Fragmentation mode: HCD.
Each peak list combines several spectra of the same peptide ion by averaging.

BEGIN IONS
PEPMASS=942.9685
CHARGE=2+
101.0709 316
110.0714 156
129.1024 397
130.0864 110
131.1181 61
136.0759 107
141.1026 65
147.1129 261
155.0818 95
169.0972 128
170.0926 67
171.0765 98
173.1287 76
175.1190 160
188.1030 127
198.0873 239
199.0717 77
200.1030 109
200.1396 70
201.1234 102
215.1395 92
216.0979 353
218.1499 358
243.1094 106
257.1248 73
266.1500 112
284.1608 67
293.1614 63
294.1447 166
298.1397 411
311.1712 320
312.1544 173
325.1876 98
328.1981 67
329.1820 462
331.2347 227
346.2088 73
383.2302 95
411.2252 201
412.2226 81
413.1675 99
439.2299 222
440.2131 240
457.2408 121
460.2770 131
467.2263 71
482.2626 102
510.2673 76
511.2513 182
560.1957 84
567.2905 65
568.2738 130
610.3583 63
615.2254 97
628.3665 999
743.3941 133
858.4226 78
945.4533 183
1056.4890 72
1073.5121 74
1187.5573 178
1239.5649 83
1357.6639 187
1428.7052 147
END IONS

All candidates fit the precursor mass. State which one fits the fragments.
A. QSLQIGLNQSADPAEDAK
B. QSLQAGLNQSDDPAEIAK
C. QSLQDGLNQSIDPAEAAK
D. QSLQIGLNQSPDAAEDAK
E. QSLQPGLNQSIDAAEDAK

Pick B, QSLQAGLNQSDDPAEIAK.

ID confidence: 99%
Interpreted peaks: y6 628.3665, b3 329.1820, internal PAE 298.1397, y1-H2O 129.1024, y2 218.1499, b2 216.0979, b3-H2O 311.1712, a1 101.0709, y1 147.1129, b4-NH3 440.2131, b2-H2O 198.0873, y3 331.2347, b4-H2O 439.2299, internal PAEI 411.2252, y13 1357.6639, y9 945.4533, b5-NH3 511.2513, y11 1187.5573, b3-NH3 312.1544, y14 1428.7052, y7 743.3941, y4 460.2770, b6-NH3 568.2738, internal PA 169.0972, a2 188.1030, b4 457.2408, y1-NH3 130.0864, internal QA 200.1030, internal NQ 243.1094, y2-NH3 201.1234, internal PAEIA 482.2626, internal DPAE 413.1675, b12-H2O 1239.5649, internal PAEI isotope 412.2226, y8 858.4226, b2-NH3 199.0717, b5-H2O 510.2673, y10 1073.5121, internal QAG 257.1248, y10-NH3 1056.4890, y2-H2O 200.1396, internal PA-CO 141.1026, b6-H2O 567.2905, y6-H2O 610.3583